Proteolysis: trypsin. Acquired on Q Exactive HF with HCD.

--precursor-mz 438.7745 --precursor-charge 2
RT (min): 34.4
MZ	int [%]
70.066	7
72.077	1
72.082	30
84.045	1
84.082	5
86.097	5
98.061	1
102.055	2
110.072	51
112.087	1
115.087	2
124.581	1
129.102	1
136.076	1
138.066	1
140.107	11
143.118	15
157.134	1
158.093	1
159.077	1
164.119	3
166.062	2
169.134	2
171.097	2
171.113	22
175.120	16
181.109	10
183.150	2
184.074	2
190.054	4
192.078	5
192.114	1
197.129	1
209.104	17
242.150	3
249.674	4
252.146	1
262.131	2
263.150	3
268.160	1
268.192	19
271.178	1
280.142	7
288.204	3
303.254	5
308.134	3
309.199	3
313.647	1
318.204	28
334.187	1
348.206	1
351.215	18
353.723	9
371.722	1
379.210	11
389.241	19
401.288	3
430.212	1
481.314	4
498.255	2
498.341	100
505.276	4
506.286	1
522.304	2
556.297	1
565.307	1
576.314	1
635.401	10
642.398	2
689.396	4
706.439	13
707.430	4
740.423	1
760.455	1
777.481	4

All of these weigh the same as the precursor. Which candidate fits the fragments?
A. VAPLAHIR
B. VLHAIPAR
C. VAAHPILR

C fits best. Per candidate, the matched b and y ions number 8 for A, 3 for B and 14 for C.

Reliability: 99%
Interpreted peaks: y(4) at 498.341, imm(H) at 110.072, imm(V) at 72.082, y(5)(2+) at 318.204, b(2) at 171.113, y(7)(2+) at 389.241, a(4) at 351.215, AH internal at 209.104, y(1) at 175.120, a(2) at 143.118, y(6) at 706.439, b(4) at 379.210, y(5) at 635.401, AH-CO internal at 181.109, y(6)(2+) at 353.723, AAH internal at 280.142, imm(P) at 70.066, imm(L/I) at 86.097, y(7) at 777.481, y(4)(2+) at 249.674, y(4)-NH3 at 481.314, b(3) at 242.150, y(3) at 401.288, y(2) at 288.204, y(7)-NH3 at 760.455, y(2)-NH3 at 271.178, y(1)-NH3 at 158.093, imm(R-NH3) at 112.087, HPI internal at 348.206